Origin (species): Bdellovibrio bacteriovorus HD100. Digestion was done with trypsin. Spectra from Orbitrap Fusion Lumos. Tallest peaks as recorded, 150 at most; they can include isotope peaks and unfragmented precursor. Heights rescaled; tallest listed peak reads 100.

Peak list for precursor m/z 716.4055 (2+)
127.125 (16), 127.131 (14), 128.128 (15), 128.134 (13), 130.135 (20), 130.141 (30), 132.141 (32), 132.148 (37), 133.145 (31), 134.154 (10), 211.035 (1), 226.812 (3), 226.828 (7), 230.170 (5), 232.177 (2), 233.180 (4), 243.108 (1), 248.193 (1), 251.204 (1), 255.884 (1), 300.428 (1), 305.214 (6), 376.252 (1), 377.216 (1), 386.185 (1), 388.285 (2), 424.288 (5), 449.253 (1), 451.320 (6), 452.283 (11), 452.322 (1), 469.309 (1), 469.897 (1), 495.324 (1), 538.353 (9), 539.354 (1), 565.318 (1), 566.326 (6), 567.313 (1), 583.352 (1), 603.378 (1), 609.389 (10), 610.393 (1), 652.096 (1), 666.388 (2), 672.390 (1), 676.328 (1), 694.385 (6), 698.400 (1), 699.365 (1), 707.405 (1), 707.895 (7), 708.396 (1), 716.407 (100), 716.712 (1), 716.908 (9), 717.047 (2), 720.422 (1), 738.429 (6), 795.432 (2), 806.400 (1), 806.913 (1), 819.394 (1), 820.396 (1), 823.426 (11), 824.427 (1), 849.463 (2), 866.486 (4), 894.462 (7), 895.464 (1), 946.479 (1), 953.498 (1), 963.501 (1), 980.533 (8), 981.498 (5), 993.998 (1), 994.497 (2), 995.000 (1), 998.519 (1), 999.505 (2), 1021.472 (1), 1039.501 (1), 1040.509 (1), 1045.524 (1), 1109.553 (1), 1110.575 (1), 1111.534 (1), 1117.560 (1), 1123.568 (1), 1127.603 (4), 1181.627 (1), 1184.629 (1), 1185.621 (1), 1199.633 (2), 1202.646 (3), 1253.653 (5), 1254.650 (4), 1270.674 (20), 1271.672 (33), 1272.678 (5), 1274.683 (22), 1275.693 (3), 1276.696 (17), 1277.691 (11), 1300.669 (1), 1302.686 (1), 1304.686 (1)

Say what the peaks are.
451.320 = y1; 538.353 = y2; 609.389 = y3; 738.429 = y4; 866.486 = y5; 980.533 = y6; 452.283 = b1; 566.326 = b2; 694.385 = b3; 823.426 = b4; 894.462 = b5; 981.498 = b6; 720.422 = y4-H2O; 849.463 = y5-NH3; 806.400 = b4-NH3; 424.288 = a1; 666.388 = a3; 795.432 = a4; 953.498 = a6; 707.405 = p-H2O^2; 707.895 = p-NH3^2; 716.407 = p^2; 305.214 = tag ion; 127.125 = reporter; 127.131 = reporter; 128.128 = reporter; 128.134 = reporter; 130.135 = reporter; 130.141 = reporter; 132.141 = reporter; 132.148 = reporter; 133.145 = reporter; 134.154 = reporter; 452.322 = y1 iso1; 539.354 = y2 iso1; 610.393 = y3 iso1; 708.396 = p-NH3^2 iso1; 716.908 = p^2 iso1; 824.427 = b4 iso1; 895.464 = b5 iso1

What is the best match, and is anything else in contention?
(+304.21)-FNQEASK(+304.21) - 0.99